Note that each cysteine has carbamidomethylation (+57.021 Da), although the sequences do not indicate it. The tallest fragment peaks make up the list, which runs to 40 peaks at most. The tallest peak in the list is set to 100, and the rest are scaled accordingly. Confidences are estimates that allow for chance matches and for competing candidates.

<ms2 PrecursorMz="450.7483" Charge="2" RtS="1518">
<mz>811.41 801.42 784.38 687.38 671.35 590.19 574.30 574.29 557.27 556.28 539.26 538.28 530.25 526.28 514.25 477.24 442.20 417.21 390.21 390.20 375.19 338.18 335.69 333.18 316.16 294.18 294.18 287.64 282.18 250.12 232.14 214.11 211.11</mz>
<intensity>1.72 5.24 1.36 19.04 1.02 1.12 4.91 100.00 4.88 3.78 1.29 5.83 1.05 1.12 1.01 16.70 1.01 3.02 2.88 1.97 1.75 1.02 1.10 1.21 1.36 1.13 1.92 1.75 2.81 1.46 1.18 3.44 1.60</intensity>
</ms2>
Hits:
1. VNLPSGTGR	99%
Formula: C37H65N13O13 | Calculated monoisotopic mass: 899.4825 Da | Precursor mass error: -0.5 ppm | Explained intensity: 31% | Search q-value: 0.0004 | Source protein: Large ribosomal subunit protein uL1 (rplA, B8H0P3) | Protein positions: 61-69 | Species: Caulobacter vibrioides | Precursor neutral mass: 899.482 Da | Peptide ends: one end was not made by the enzyme | Order taken from the database: G8-R9
Peak assignments: 232.14 (y2), 316.16 (y3-NH3), 333.18 (y3), 390.21 (y4), 477.24 (y5), 556.28 (y6-H2O), 557.27 (y6-NH3), 574.30 (y6), 687.38 (y7), 784.38 (y8-NH3), 801.42 (y8)

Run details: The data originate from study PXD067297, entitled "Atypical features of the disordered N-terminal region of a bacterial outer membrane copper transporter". organism=Caulobacter vibrioides NA1000. Sample conditions: strain: NA1000; medium: PYE. Enzymatic digestion was performed using trypsin. Instrument: timsTOF Pro.